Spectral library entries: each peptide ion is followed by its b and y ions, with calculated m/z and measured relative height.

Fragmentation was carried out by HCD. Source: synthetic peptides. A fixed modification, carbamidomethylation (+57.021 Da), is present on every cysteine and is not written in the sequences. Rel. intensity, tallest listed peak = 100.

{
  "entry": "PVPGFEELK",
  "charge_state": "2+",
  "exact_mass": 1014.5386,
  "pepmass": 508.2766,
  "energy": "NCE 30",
  "m_z": [147.113, 197.128, 260.197, 389.239, 410.216, 459.750, 518.282, 665.350, 722.372, 819.425, 918.493],
  "intensity": [2, 26, 5, 2, 51, 1, 1, 3, 10, 100, 2],
  "ion": ["y1+", "b2+", "y2+", "y3+", "y7++", "y8++", "y4+", "y5+", "y6+", "y7+", "y8+"]
}

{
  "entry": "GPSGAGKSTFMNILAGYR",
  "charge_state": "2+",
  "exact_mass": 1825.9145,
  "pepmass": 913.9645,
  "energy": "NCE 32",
  "m_z": [155.081, 175.119, 242.114, 370.172, 395.204, 427.194, 466.241, 555.289, 579.325, 692.409, 793.411, 806.452, 937.492, 1084.561, 1185.609, 1272.641, 1400.735, 1457.757, 1672.848],
  "intensity": [7, 20, 6, 6, 15, 6, 17, 8, 16, 5, 8, 8, 26, 18, 32, 100, 6, 29, 21],
  "ion": ["b2+", "y1+", "b3+", "b5+", "y3+", "b6+", "y4+", "b7+", "y5+", "y6+", "y15++", "y7+", "y8+", "y9+", "y10+", "y11+", "y12+", "y13+", "y16+"]
}

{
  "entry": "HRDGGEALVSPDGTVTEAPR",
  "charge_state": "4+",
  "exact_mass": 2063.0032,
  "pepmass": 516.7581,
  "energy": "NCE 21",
  "m_z": [175.119, 272.172, 287.153, 336.687, 343.209, 362.162, 387.211, 412.199, 415.722, 418.704, 431.206, 464.888, 468.238, 472.251, 497.911, 511.754, 521.762, 531.594, 565.278, 573.299, 617.794, 646.305, 672.367, 696.829, 723.317, 746.363, 773.415, 830.437, 836.401, 935.469, 1022.501],
  "intensity": [1, 5, 18, 11, 15, 3, 1, 2, 1, 11, 3, 15, 15, 26, 3, 30, 7, 9, 2, 100, 12, 16, 16, 46, 2, 8, 1, 2, 2, 3, 1],
  "ion": ["y1+", "y2+", "y5++", "y6++", "y3+", "b7++", "y7++", "b12+++", "y8++", "b8++", "b13+++", "b14+++", "b9++", "y4+", "b15+++", "b10++", "y10++", "b16+++", "y11++", "y5+", "b12++", "b13++", "y6+", "b14++", "b7+", "b15++", "y7+", "y8+", "b8+", "b9+", "b10+"]
}

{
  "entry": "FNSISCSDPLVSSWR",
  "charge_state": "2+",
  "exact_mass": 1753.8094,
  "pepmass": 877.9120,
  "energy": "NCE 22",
  "m_z": [175.119, 262.119, 349.151, 361.198, 448.230, 462.235, 535.262, 549.267, 634.331, 647.298, 703.840, 709.297, 747.356, 796.329, 804.378, 844.468, 911.356, 959.495, 1046.526, 1121.493, 1206.557, 1220.562, 1293.589, 1307.594, 1406.673, 1493.705],
  "intensity": [7, 23, 26, 10, 19, 17, 100, 11, 22, 7, 5, 6, 27, 4, 6, 76, 38, 23, 31, 7, 32, 31, 96, 6, 8, 7],
  "ion": ["y1+", "b2+", "b3+", "y2+", "y3+", "b4+", "y4+", "b5+", "y5+", "y11++", "y12++", "b6+", "y13++", "b7+", "y14++", "y7+", "b8+", "y8+", "y9+", "b10+", "y10+", "b11+", "y11+", "b12+", "y12+", "y13+"]
}